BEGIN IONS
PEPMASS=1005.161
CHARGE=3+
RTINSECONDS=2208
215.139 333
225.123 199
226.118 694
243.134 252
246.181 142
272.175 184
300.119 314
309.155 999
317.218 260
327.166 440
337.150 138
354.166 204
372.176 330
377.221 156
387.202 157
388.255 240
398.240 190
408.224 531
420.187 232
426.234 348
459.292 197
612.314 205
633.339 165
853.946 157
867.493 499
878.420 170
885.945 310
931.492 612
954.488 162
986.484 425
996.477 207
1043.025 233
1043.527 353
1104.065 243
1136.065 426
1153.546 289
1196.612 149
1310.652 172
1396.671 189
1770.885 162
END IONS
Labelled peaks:
226.118 → internal PGA
931.492 → y9
867.493 → y9-CH4SO
327.166 → internal PGAT
1136.065 → y20²⁺
986.484 → y18²⁺
1043.527 → y19²⁺ iso1
426.234 → internal PGATV
300.119 → b3-H2O
885.945 → y16²⁺
317.218 → y3
1104.065 → y20-CH4SO²⁺
388.255 → y4
1043.025 → y19²⁺
612.314 → internal PGATVW
459.292 → y5
1310.652 → y12
1770.885 → y16
954.488 → y18-CH4SO²⁺
387.202 → internal TVW
853.946 → y16-CH4SO²⁺
1196.612 → y11
Best candidate: STEPGATVWISNPSYINHQPVM[+15.9949]EAAGLK (fairly high, 90%)
Mods: oxidation on M22 | Theoretical neutral mass: 3012.4651 Da | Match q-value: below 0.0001 | Order taken from the database: S1-V8, S11-N12, P13-I16, H18-Q19, P20-E23, G26-K28

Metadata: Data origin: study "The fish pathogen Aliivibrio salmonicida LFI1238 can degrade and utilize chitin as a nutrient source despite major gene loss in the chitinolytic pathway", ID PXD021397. Species: Aliivibrio salmonicida LFI1238. Sample details: strain: LFI1238; medium: minimal medium with 1% beta-chitin as sole carbon source; time: mid-exponential phase. Proteins were cut into peptides with trypsin. Mass spectrometer: Q Exactive. Fragmentation method: HCD.